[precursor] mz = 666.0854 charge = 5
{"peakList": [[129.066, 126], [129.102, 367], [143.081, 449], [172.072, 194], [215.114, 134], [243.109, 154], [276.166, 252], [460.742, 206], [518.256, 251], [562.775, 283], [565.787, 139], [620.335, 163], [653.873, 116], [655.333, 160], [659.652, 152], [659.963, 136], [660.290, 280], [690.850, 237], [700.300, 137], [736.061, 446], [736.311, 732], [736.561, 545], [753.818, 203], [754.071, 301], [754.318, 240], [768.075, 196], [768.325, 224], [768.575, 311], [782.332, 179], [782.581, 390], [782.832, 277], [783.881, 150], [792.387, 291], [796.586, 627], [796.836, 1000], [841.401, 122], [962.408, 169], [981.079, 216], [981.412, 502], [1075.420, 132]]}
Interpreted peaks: y(2) +TR (276.166); y(5) +SKE (620.335); y(7) +GD (792.387); y(8)++ +K (460.742); y(9)++ +D (518.256); y(26)+++ (981.079); b(2) +AA (143.081); b(16)-H2O++ (700.300); y(26)+++ M+1 (981.412)
First choice: AAGGGAGSSEDDAQSRRDEQDDDDKGDSKETR via the M+1 peak - 0.60
Neutral mass: 3325.391 Da (M+1 peak)

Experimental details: Species sampled: Homo sapiens. Sample conditions: clinical group: histologically normal; time: fetal; material: gut; extract: basic reversed-phase peptide fractionation; method: basic reversed-phase fractionation, LTQ Orbitrap Elite; fraction: 13. Proteins were digested with trypsin. The technique used to fragment the peptides was HCD.